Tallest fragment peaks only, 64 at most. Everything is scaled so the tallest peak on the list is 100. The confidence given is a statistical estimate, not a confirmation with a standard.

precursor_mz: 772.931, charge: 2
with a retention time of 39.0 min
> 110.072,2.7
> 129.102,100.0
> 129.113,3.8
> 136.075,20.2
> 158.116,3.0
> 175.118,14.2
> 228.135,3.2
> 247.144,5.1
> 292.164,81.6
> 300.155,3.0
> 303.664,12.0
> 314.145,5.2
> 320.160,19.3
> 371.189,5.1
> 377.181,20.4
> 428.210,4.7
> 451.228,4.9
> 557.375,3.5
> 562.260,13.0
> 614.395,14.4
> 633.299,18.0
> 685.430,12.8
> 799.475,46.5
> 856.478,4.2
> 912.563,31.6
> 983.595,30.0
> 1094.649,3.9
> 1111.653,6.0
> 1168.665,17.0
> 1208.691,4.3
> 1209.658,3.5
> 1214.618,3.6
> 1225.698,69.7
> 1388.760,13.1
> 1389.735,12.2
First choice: (cam)-VYGGQAINAGGIIVR
Confidence: 0.85
Not ruled out: none of these (prob. 0.15)
PTMs: carbamidomethylation on the N-terminus; Molecular formula: C68H113N21O20; Calculated mass: 1543.8471 Da; Share of listed intensity explained: 88%; Bonds covered: 11 of 14
Assignments:
y1 175.118
y5 557.375
y6 614.395
y7 685.430
y8 799.475
y9 912.563
y10 983.595
y11 1111.653
y12 1168.665
y13 1225.698
y14 1388.760
b2 320.160
b3 377.181
b5 562.260
b6 633.299
a1 129.102
a2 292.164
int. IN 228.135
int. GGQA 314.145
imm R 129.113
imm Y 136.075

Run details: The sample was prepared from Burkholderia sp. H5.7(2011). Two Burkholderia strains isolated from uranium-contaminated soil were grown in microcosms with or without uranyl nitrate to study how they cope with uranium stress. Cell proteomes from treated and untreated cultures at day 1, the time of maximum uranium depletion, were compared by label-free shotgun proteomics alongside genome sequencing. Sample details: strain: SRS-46; genome: SAMN08567954; material: cells; treatment: untreated (no uranium); dose: 0 µM uranium; time: 1 day; medium: 4 M medium with 0.04% yeast extract. Cleaved with trypsin. The spectra were recorded on Q Exactive.